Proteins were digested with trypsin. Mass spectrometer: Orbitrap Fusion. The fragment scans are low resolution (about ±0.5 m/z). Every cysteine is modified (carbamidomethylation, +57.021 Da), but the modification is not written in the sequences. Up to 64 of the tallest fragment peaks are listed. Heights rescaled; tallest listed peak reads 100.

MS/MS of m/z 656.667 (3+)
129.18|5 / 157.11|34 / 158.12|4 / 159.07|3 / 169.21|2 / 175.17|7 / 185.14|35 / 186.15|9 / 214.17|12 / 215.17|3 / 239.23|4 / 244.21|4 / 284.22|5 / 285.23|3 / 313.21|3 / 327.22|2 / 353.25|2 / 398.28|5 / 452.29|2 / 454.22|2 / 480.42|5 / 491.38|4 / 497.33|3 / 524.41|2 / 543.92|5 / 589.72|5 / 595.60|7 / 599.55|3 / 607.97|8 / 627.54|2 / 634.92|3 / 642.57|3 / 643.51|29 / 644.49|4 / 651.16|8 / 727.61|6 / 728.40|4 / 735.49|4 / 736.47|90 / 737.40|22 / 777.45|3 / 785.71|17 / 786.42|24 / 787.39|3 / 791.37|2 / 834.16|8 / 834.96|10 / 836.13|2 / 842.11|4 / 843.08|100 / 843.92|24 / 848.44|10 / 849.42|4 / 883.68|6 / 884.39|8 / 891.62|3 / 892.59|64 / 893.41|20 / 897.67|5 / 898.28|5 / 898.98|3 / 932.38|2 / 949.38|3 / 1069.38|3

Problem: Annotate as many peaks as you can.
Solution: a2 or y1-H2O at 157.11; y1 at 175.17; b2 at 185.14; b3 at 284.22; y2-H2O at 313.21; b4 at 398.28; b5 at 497.33; y8++ at 543.92; y9++ at 607.97; y10++ at 643.51; y11++ at 736.47; y12++ at 785.71; y13-H2O++ at 834.16; y13++ at 843.08; y14++ at 892.59; b15++ at 897.67

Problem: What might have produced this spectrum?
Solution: ALVNVWAQHLSEECRR
Reliability: 0.99
Other contenders: none in contention